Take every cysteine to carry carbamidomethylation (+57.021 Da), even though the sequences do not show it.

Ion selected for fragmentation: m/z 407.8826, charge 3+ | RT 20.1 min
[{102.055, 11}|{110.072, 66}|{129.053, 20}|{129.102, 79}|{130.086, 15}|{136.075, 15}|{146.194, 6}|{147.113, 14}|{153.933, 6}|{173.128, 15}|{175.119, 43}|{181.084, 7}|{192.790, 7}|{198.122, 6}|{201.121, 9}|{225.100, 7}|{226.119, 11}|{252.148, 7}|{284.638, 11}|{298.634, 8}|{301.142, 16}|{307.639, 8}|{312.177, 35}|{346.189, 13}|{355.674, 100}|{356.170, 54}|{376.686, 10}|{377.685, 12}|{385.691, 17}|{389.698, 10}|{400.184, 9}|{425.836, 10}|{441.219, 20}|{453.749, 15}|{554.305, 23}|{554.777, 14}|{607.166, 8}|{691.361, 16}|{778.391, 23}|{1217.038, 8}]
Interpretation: LSDKSHIEHR (confidence 0.99)
Mods: none; Molecular formula: C51H84N18O17; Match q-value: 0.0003; Order not shown by the fragments: none
Assignments:
  175.119 y1
  312.177 y2
  441.219 y3
  554.305 y4
  691.361 y5
  346.189 y5^2+
  778.391 y6
  389.698 y6^2+
  453.749 y7^2+
  554.777 y9^2+
  201.121 b2
  173.128 a2
  102.055 E immonium
  110.072 H immonium

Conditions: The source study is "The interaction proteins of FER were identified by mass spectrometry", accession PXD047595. The sample under study is from Arabidopsis thaliana. Bead-bound IP proteins denatured in GdmCl, filter-aided (10 kDa) trypsin digestion, C18 StageTip desalting; nano-LC C18 90 min gradient on Q Exactive Plus, top-20 DDA HCD. Sample details: genotype: FER-GFP transgenic; treatment: FER-GFP pull-down. Enzyme: trypsin. Measured on Q Exactive Plus (HCD).